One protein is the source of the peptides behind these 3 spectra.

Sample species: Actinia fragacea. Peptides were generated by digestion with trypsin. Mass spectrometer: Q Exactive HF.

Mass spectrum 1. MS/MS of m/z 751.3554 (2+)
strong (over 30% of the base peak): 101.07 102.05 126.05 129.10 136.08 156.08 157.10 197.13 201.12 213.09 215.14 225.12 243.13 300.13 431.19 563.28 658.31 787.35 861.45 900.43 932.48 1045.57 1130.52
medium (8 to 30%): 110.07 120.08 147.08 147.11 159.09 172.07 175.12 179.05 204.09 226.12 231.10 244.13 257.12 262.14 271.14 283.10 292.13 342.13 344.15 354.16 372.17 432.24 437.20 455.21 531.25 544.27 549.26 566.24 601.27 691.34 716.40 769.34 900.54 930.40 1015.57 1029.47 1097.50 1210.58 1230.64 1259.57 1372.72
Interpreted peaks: 156.08 [y1 +H], 257.12 [y2 +T], 344.15 [y3 +S], 431.19 [y4 +S], 544.27 [y5 +I], 658.31 [y6 +N], 787.35 [y7 +E], 900.43 [y8 +I], 1029.47 [y9 +E], 1130.52 [y10 +T], 1259.57 [y11 +E], 243.13 [b2 +EL], 372.17 [b3 +E], 769.34 [y7-H2O], 225.12 [b2-H2O], 354.16 [b3-H2O], 455.21 [b4-H2O], 102.05 [a1], 215.14 [a2], 110.07 [imm(H)]
Suggested sequence: ELETEIENISSTH
Reliability: very high, 99%
Also possible: none found

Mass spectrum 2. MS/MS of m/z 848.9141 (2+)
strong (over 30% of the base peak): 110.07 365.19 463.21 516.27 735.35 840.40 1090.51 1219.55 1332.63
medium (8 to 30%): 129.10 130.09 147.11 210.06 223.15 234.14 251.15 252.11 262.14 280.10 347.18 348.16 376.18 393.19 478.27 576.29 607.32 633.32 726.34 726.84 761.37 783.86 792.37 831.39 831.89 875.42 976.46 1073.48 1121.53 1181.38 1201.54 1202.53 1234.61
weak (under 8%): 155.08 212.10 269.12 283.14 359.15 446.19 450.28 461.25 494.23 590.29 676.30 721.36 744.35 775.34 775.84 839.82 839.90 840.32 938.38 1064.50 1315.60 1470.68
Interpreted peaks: 147.11 [y1 +K], 262.14 [y2 +D], 376.18 [y3 +N], 463.21 [y4 +S], 576.29 [y5 +L], 633.32 [y6 +G], 761.37 [y7 +Q], 875.42 [y8 +N], 976.46 [y9 +T], 1090.51 [y10 +N], 1219.55 [y11 +E], 1332.63 [y12 +L], 735.35 [y13^2 +H], 792.37 [y14^2 +N], 365.19 [b3 +INH], 478.27 [b4 +L], 607.32 [b5 +E], 721.36 [b6 +N], 1064.50 [b9 +TNQ], 1121.53 [b10 +G], 1234.61 [b11 +L], 129.10 [y1-H2O], 130.09 [y1-NH3], 359.15 [y3-NH3], 446.19 [y4-NH3], 744.35 [y7-NH3], 1073.48 [y10-NH3], 1201.54 [y11-H2O], 1202.53 [y11-NH3], 1315.60 [y12-NH3], 726.34 [y13-H2O^2], 726.84 [y13-NH3^2], 783.86 [y14-NH3^2], 347.18 [b3-H2O], 348.16 [b3-NH3], 461.25 [b4-NH3], 590.29 [b5-NH3], 450.28 [a4], 839.90 [precursor-H2O^2], 840.40 [precursor-NH3^2], 223.15 [int. HL-CO], 251.15 [int. HL], 252.11 [int. NH], 494.23 [int. NHLE], 110.07 [imm(H)]
Suggested sequence: INHLENTNQGLSNDK
Reliability: very high, 99%
Also possible: none found

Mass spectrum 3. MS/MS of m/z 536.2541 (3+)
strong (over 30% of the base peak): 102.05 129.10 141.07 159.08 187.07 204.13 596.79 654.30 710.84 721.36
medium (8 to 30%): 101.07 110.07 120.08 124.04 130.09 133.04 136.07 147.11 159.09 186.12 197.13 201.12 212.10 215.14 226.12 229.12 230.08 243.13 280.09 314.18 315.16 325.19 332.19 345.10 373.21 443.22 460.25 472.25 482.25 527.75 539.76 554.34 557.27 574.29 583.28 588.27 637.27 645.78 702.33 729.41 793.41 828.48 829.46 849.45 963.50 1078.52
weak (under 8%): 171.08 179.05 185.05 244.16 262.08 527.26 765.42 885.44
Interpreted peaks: 147.11 [y1 +K], 204.13 [y2 +G], 332.19 [y3 +Q], 460.25 [y4 +Q], 574.29 [y5 +N], 721.36 [y6 +F], 849.45 [y7 +K], 963.50 [y8 +N], 482.25 [y8^2], 1078.52 [y9 +D], 539.76 [y9^2], 596.79 [y10^2 +N], 654.30 [y11^2 +D], 710.84 [y12^2 +I], 187.07 [b2 +GE], 129.10 [y1-H2O], 130.09 [y1-NH3], 186.12 [y2-H2O], 314.18 [y3-H2O], 315.16 [y3-NH3], 443.22 [y4-NH3], 557.27 [y5-NH3], 588.27 [y10-NH3^2], 645.78 [y11-NH3^2], 702.33 [y12-NH3^2], 159.08 [a2], 201.12 [int. ID-CO], 215.14 [int. EI-CO], 229.12 [int. ID], 230.08 [int. DN], 243.13 [int. EI], 345.10 [int. DND], 101.07 [imm(Q)], 102.05 [imm(E)], 120.08 [imm(F)]
Suggested sequence: GEIDNDNKFNQQGK
Reliability: very high, 99%
Also possible: none found

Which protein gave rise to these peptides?
Major antigen-like (LOC116302485, A0A6P8ILG1, Actinia tenebrosa).